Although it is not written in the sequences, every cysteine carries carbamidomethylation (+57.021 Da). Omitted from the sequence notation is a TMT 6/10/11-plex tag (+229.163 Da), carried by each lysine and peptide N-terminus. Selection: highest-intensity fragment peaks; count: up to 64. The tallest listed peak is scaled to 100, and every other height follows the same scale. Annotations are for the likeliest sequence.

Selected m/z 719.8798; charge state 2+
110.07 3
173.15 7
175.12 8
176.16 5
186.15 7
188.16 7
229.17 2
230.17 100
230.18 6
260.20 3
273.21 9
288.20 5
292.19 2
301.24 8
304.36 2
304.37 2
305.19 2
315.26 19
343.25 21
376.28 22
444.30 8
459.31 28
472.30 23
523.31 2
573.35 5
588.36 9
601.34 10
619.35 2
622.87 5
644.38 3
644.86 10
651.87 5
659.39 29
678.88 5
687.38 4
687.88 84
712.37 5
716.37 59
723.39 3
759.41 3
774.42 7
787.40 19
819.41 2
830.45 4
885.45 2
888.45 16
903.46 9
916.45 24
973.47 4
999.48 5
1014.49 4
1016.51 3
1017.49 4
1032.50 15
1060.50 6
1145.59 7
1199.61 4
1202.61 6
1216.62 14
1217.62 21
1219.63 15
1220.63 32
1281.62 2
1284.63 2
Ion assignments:
- 376.28: y1 +K
- 523.31: y2 +M[+15.9949]
- 723.39: y4 +AE
- 343.25: b1 +L
- 472.30: b2 +E
- 601.34: b3 +E
- 716.37: b4 +D
- 787.40: b5 +A
- 916.45: b6 +E
- 459.31: y2-CH4SO
- 588.36: y3-CH4SO
- 659.39: y4-CH4SO
- 774.42: y5-CH4SO
- 903.46: y6-CH4SO
- 1032.50: y7-CH4SO
- 999.48: b7-CH4SO
- 315.26: a1
- 444.30: a2
- 573.35: a3
- 759.41: a5
- 888.45: a6
- 687.88: parent-CH4SO 2+
- 230.17: whole tag
Proposed sequence: LEEDAEM[+15.9949]K, 99%
Mods: oxidation on M7; Monoisotopic mass: 1437.7427 Da; Matched intensity: 67%; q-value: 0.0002; Taxon: Homo sapiens; Neutral mass: 1437.745 Da

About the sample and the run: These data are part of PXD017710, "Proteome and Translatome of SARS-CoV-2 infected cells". Organism of origin: Homo sapiens. Sample details: run type: fraction series; material: cells; fraction: 1. Cleaved with trypsin. Instrument: Q Exactive HF; fragmentation: HCD.